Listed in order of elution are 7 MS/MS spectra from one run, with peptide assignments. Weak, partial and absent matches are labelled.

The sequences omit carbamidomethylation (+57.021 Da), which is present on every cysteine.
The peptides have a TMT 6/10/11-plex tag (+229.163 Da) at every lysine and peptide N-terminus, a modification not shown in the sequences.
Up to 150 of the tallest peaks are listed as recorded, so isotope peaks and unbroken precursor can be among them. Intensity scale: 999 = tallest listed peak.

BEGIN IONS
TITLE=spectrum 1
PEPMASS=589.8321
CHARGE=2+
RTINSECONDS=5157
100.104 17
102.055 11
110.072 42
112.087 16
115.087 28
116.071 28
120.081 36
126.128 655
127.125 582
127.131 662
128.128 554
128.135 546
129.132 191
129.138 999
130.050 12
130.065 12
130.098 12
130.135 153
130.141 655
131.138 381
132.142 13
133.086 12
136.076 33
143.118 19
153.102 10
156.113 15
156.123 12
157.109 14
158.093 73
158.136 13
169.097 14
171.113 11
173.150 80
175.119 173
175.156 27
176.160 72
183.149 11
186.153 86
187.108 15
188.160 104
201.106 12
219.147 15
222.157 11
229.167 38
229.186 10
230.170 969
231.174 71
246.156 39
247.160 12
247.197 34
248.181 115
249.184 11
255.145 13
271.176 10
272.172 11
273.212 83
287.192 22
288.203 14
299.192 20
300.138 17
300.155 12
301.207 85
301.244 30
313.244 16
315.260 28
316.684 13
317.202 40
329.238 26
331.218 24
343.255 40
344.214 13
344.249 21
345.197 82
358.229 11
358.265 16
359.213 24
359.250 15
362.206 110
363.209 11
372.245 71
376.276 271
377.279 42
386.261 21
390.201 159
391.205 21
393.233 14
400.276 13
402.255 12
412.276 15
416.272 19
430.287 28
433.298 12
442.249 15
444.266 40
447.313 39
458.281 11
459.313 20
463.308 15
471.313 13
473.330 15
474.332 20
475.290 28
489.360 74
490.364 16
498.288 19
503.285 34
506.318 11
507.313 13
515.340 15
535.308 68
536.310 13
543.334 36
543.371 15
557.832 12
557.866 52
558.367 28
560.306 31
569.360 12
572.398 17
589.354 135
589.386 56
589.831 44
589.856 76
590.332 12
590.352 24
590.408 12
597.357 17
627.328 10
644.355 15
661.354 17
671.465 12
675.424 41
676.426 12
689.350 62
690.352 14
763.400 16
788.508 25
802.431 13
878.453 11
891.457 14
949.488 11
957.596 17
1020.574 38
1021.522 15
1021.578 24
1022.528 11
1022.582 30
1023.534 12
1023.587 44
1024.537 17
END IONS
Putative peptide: AAYPMAGLR
Confidence: 70%
Next best: another sequence or form (30%)
Matched peaks: 175.119 [y1], 288.203 [y2], 644.355 [y6], 878.453 [y8], 301.207 [b1], 372.245 [b2], 535.308 [b3], 763.400 [b5], 891.457 [b7], 157.109 [y1-H2O], 158.093 [y1-NH3], 271.176 [y2-NH3], 627.328 [y6-NH3], 273.212 [a1], 344.249 [a2], 507.313 [a3], 589.831 [precursor++], 112.087 [immonium R-NH3], 136.076 [immonium Y], 230.170 [intact tag], 126.128 [tag reporter], 127.125 [tag reporter], 127.131 [tag reporter], 128.128 [tag reporter], 128.135 [tag reporter], 129.132 [tag reporter], 129.138 [tag reporter], 130.135 [tag reporter], 130.141 [tag reporter], 131.138 [tag reporter], 132.142 [tag reporter isotope], 231.174 [intact tag isotope], 536.310 [b3 isotope], 590.332 [precursor++ isotope]

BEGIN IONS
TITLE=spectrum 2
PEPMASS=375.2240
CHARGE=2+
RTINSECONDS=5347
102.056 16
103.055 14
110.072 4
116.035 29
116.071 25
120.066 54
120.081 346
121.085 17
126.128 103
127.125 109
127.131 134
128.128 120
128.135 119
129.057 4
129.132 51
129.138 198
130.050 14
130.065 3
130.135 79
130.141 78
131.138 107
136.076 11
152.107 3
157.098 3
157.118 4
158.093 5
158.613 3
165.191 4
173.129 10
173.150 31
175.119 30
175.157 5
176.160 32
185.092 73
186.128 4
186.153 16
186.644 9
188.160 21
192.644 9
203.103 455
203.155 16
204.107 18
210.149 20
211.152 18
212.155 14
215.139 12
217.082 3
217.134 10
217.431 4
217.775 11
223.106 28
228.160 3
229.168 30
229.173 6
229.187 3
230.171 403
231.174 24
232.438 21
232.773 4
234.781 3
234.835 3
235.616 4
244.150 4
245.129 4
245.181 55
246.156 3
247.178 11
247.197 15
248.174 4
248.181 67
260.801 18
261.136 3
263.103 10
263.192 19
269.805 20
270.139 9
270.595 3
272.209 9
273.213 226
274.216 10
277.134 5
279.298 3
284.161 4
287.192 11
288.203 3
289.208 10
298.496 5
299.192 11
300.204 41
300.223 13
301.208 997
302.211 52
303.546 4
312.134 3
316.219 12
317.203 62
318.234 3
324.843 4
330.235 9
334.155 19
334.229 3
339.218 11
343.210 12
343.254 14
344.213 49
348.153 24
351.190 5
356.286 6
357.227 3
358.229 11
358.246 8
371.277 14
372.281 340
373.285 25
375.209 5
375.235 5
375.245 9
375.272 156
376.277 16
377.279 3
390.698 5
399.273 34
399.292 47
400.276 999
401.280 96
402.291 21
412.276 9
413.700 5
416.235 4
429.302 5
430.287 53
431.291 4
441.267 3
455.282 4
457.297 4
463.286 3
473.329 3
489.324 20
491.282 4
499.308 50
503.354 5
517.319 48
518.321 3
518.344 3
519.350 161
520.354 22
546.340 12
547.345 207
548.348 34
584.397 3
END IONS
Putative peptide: no reliable match

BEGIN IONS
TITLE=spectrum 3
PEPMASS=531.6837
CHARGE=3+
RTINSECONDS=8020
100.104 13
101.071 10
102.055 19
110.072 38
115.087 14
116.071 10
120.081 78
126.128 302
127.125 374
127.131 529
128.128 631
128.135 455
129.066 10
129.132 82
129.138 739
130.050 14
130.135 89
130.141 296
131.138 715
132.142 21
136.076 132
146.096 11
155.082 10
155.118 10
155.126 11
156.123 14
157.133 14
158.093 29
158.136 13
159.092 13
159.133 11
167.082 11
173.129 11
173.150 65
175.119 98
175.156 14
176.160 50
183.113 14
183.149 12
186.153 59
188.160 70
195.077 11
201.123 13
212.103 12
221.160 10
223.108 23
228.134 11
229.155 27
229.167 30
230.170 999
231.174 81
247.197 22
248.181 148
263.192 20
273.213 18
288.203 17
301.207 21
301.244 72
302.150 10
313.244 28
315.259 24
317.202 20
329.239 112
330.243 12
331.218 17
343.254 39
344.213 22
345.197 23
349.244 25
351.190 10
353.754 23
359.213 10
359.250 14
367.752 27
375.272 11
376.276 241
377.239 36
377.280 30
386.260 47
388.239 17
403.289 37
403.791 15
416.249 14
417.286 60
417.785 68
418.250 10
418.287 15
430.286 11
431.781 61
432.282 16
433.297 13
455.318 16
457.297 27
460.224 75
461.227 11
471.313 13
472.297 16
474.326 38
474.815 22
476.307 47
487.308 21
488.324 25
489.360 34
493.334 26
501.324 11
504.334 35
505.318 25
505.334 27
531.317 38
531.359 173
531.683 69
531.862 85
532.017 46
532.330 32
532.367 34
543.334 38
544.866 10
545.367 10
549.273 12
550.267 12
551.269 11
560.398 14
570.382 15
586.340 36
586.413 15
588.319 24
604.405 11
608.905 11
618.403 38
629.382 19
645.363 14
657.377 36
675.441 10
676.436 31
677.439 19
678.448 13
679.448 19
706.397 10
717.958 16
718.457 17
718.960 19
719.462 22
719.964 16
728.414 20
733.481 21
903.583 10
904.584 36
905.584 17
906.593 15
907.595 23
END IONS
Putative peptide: FKQILEK
Confidence: 90%
Next best: none close
Mods: only the fixed ones | Error: +1.4 ppm
Matched peaks: 376.276 [y1], 505.318 [y2], 618.403 [y3], 608.905 [y6++], 377.239 [b1], 367.752 [b2++], 431.781 [b3++], 488.324 [b4++], 544.866 [b5++], 359.250 [y1-NH3], 487.308 [y2-H2O], 349.244 [a1], 531.683 [precursor+++], 101.071 [immonium Q], 102.055 [immonium E], 120.081 [immonium F], 230.170 [intact tag], 126.128 [tag reporter], 127.125 [tag reporter], 127.131 [tag reporter], 128.128 [tag reporter], 128.135 [tag reporter], 129.132 [tag reporter], 129.138 [tag reporter], 130.135 [tag reporter], 130.141 [tag reporter], 131.138 [tag reporter], 132.142 [tag reporter isotope], 231.174 [intact tag isotope], 377.280 [y1 isotope], 432.282 [b3++ isotope], 532.017 [precursor+++ isotope], 545.367 [b5++ isotope]

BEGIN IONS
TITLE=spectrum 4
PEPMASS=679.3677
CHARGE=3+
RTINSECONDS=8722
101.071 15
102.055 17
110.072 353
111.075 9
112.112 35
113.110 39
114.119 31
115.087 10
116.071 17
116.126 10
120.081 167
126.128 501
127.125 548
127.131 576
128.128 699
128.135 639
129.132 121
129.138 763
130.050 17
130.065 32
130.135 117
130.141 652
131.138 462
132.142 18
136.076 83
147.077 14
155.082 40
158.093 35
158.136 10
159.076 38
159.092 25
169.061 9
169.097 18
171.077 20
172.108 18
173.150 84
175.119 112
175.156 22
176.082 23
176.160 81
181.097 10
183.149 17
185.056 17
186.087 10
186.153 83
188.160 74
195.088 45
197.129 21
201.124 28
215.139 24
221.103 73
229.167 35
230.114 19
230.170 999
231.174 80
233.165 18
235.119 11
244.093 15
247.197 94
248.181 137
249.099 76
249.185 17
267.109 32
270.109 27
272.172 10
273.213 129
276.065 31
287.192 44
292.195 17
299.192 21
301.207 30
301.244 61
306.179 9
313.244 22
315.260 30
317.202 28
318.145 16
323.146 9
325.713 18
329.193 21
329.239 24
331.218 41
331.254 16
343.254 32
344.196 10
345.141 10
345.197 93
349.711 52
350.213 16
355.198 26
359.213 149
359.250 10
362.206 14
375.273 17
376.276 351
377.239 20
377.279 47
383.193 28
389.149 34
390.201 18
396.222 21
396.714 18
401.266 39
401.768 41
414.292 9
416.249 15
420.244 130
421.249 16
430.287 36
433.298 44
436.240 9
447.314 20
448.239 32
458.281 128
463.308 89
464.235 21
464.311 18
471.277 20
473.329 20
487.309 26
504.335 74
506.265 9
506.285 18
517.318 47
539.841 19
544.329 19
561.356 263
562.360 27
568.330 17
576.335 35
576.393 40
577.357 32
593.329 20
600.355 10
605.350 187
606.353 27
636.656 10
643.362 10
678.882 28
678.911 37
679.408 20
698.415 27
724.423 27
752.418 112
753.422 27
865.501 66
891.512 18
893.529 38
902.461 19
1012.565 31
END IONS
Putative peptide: EVFFLTGADEHGQK
Confidence: 99%
Next best: none close
Mods: only the fixed ones | Error: +1.6 ppm
Matched peaks: 376.276 [y1], 504.335 [y2], 561.356 [y3], 698.415 [y4], 349.711 [y4++], 359.213 [b1], 458.281 [b2], 605.350 [b3], 752.418 [b4], 865.501 [b5], 359.250 [y1-NH3], 487.309 [y2-NH3], 544.329 [y3-NH3], 331.218 [a1], 430.287 [a2], 577.357 [a3], 724.423 [a4], 230.114 [int(TGA)], 244.093 [int(GAD)], 323.146 [int(HGQ)], 344.196 [int(FLT-H2O)], 345.141 [int(TGAD)], 362.206 [int(FLT)], 101.071 [immonium Q], 102.055 [immonium E], 110.072 [immonium H], 120.081 [immonium F], 230.170 [intact tag], 126.128 [tag reporter], 127.125 [tag reporter], 127.131 [tag reporter], 128.128 [tag reporter], 128.135 [tag reporter], 129.132 [tag reporter], 129.138 [tag reporter], 130.135 [tag reporter], 130.141 [tag reporter], 131.138 [tag reporter], 111.075 [immonium H isotope], 132.142 [tag reporter isotope], 231.174 [intact tag isotope], 350.213 [y4++ isotope], 377.279 [y1 isotope], 562.360 [y3 isotope], 606.353 [b3 isotope], 753.422 [b4 isotope]

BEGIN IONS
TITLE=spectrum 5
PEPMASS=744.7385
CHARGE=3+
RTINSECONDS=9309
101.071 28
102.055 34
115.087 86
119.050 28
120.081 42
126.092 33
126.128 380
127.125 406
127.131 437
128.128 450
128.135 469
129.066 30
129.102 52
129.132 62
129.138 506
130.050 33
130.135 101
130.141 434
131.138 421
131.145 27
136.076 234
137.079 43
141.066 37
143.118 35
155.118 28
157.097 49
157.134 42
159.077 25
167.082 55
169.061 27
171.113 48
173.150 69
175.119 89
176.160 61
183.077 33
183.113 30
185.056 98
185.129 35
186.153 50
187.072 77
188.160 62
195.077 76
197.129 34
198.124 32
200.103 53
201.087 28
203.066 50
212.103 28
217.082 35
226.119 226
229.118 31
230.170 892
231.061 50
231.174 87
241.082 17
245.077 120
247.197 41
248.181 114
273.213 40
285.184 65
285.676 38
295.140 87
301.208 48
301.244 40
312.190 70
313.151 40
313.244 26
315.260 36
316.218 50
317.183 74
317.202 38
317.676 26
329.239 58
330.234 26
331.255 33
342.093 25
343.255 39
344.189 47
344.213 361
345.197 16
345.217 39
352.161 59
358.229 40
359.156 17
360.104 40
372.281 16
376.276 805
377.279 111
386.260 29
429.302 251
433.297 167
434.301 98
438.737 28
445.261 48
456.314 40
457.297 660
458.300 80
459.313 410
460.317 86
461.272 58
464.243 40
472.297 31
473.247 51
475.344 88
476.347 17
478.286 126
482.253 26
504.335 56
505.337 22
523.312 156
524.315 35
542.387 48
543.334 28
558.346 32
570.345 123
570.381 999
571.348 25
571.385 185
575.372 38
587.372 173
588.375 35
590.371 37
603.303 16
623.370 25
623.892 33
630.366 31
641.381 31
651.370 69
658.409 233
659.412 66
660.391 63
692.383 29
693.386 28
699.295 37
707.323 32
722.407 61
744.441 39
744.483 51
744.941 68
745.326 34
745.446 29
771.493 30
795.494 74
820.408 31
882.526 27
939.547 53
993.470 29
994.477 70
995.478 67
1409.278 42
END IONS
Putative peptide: NILPQSGVDDELAQM[Oxidation]K
Confidence: 90%
Next best: none close
Mods: oxidation on M15 | Error: +2.8 ppm
Matched peaks: 376.276 [y1], 523.312 [y2], 651.370 [y3], 722.407 [y4], 344.213 [b1], 457.297 [b2], 570.381 [b3], 795.494 [b5], 882.526 [b6], 939.547 [b7], 459.313 [y2-CH4SO], 587.372 [y3-CH4SO], 317.676 [y3-NH3++], 658.409 [y4-CH4SO], 771.493 [y5-CH4SO], 316.218 [a1], 429.302 [a2], 542.387 [a3], 295.140 [int(PQS-H2O)], 313.151 [int(PQS)], 342.093 [int(DDE-H2O)], 359.156 [int(SGVD)], 360.104 [int(DDE)], 101.071 [immonium Q], 102.055 [immonium E], 230.170 [intact tag], 126.128 [tag reporter], 127.125 [tag reporter], 127.131 [tag reporter], 128.128 [tag reporter], 128.135 [tag reporter], 129.132 [tag reporter], 129.138 [tag reporter], 130.135 [tag reporter], 130.141 [tag reporter], 131.138 [tag reporter], 131.145 [tag reporter], 231.174 [intact tag isotope], 345.217 [b1 isotope], 377.279 [y1 isotope], 458.300 [b2 isotope], 460.317 [y2-CH4SO isotope], 524.315 [y2 isotope], 571.385 [b3 isotope], 588.375 [y3-CH4SO isotope], 659.412 [y4-CH4SO isotope]
Looks chimeric with: VYAEEGDYVAAAGEAAGK, charge 3, m/z 743.72; its peaks: 433.297 [y2], 504.335 [y3], 575.372 [y4], 692.383 [b4], 993.470 [b7]

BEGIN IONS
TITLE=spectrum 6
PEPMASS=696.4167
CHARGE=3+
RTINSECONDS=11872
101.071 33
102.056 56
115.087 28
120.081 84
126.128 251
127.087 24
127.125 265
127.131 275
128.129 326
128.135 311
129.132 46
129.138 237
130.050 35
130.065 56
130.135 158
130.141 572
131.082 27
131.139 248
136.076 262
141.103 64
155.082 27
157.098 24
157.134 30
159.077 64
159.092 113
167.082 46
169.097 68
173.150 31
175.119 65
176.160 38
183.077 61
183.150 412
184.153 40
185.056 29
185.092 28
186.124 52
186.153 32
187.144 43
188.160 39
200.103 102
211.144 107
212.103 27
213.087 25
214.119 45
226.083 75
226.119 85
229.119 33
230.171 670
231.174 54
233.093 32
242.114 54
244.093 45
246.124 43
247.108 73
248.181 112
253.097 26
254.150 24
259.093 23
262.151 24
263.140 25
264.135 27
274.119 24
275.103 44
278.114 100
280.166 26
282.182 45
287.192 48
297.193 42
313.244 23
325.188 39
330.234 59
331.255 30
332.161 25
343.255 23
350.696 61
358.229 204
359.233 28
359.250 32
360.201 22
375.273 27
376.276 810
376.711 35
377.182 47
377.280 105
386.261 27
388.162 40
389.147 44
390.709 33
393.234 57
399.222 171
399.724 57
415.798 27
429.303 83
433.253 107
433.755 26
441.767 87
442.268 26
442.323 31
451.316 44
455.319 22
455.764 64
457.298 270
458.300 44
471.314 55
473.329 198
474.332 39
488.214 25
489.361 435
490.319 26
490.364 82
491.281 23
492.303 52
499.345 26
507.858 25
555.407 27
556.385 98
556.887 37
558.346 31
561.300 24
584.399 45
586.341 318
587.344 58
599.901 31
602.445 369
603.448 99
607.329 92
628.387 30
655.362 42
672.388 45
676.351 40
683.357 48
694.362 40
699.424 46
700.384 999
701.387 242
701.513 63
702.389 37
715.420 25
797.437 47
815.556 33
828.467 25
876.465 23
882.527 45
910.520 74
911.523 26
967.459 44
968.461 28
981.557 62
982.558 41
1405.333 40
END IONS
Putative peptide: unassigned

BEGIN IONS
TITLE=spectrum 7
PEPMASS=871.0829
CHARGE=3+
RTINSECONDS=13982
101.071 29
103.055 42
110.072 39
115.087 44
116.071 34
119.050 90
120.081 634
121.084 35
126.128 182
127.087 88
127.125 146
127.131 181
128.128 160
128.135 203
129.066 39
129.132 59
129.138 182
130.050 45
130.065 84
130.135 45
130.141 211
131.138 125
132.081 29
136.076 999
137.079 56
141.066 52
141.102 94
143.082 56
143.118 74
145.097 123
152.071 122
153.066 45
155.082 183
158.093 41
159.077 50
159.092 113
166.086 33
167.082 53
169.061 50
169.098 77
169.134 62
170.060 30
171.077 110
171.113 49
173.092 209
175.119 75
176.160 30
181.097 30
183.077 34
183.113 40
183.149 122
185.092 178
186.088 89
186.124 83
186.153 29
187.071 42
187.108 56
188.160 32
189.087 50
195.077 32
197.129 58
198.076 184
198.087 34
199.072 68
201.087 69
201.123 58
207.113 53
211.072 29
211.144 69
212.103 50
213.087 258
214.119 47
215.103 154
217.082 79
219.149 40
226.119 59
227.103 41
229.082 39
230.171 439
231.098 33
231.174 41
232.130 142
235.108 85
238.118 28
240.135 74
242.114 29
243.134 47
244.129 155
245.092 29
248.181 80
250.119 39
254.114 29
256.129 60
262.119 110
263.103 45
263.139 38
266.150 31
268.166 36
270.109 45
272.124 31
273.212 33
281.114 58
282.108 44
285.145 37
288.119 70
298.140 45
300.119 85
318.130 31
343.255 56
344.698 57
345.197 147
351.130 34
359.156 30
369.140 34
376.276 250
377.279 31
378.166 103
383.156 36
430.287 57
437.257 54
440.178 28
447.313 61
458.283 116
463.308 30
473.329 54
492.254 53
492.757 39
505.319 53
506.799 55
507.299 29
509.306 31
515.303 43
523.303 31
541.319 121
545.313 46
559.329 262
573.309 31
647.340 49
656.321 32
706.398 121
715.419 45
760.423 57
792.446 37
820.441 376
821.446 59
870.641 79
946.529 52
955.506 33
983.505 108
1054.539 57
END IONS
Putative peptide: none found

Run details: organism=Emiliania huxleyi. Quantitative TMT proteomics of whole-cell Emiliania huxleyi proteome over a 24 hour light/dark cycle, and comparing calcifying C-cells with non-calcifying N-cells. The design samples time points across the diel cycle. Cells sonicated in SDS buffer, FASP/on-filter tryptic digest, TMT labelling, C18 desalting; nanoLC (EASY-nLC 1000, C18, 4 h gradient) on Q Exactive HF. The peptides result from digestion with trypsin. Fragmentation was carried out by HCD, with Q Exactive HF as the instrument.